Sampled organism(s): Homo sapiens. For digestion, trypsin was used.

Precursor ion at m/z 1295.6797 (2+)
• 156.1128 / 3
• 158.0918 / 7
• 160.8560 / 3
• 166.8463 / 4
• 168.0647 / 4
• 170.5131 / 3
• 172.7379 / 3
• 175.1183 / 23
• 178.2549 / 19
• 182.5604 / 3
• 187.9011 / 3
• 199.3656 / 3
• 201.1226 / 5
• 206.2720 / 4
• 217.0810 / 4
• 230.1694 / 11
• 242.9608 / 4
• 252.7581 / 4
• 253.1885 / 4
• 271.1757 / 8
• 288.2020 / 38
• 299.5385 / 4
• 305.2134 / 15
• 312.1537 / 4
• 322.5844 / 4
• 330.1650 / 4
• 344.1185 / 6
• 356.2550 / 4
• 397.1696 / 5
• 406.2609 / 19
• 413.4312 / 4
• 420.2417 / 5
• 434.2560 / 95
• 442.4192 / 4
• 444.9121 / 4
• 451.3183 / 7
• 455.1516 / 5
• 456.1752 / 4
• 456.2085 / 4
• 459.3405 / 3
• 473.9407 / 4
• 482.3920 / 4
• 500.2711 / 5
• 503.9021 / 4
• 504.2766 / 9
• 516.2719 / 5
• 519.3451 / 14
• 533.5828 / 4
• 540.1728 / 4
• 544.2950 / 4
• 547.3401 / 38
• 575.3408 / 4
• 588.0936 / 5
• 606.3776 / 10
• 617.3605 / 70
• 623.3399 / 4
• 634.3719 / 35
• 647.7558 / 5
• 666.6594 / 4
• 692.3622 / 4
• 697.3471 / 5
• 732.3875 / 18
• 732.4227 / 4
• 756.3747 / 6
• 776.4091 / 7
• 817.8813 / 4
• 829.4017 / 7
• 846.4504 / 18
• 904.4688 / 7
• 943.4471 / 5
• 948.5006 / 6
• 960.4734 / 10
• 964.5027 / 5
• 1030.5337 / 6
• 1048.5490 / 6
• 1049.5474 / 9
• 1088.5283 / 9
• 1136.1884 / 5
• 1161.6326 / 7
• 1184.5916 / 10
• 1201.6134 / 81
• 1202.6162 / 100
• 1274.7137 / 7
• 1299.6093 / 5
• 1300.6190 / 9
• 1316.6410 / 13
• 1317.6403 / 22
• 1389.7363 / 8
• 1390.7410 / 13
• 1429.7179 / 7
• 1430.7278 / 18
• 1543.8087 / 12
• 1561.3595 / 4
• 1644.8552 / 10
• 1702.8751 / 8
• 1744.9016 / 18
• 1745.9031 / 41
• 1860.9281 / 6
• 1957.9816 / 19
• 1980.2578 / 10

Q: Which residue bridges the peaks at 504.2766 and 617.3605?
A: The spacing of 113.0839 matches leucine or isoleucine (L/I), whose residue mass is 113.0841.

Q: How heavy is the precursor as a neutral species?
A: Neutral mass: 2589.345 Da; formula: (m/z − 1.00728) × 2.

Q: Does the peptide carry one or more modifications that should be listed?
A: Yes. Reportable: a TMTpro tag on the N-terminus.

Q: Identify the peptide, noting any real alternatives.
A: (tmtpro)-EISPDTTLLDLQNNDISELR
Certainty: 99%

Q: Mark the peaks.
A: 175.12 (y1), 288.20 (y2), 504.28 (y4), 617.36 (y5), 732.39 (y6), 960.47 (y8), 1088.53 (y9), 1201.61 (y10), 1316.64 (y11), 1429.72 (y12), 434.26 (b1), 547.34 (b2), 634.37 (b3), 846.45 (b5), 1048.55 (b7), 1161.63 (b8), 1274.71 (b9), 1389.74 (b10), 158.09 (y1-NH3), 271.18 (y2-NH3), 829.40 (y7-NH3), 943.45 (y8-NH3), 1184.59 (y10-NH3), 1299.61 (y11-NH3), 1030.53 (b7-H2O), 406.26 (a1), 519.35 (a2), 606.38 (a3), 201.12 (int IS), 217.08 (int DT), 312.15 (int ISE-H2O), 330.17 (int ISE), 344.12 (int NND), 305.21 (cleaved tag), 1202.62 (y10 13C), 1390.74 (b10 13C)

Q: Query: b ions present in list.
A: b1, b2, b3, b5, b7, b8, b9 and b10.

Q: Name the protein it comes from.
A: Biglycan (BGN, P21810), residues 87 to 106.

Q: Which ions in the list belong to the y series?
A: y1, y2, y4, y5, y6, y8, y9, y10, y11 and y12.